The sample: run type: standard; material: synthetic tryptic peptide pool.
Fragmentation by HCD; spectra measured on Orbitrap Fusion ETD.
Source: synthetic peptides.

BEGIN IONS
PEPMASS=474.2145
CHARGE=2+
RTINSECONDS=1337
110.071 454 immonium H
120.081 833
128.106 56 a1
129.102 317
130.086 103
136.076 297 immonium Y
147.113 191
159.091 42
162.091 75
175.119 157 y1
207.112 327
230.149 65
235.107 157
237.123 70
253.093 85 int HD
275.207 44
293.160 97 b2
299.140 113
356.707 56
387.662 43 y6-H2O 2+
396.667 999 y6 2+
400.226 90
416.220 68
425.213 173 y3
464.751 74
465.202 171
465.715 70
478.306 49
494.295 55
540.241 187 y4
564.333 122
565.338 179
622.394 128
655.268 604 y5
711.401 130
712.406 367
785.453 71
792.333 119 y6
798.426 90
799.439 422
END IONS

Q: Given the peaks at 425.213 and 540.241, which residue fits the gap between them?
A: Observed difference: 115.028. Matching residue: aspartate (D). Residue mass: 115.027.

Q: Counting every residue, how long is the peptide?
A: 7 amino acid residues.

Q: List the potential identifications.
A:
1) (+42.01)-LHDDYSR (85%)

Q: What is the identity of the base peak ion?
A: That peak, m/z 396.667, is y6 2+: the last 6 residues (HDDYSR), charge 2+.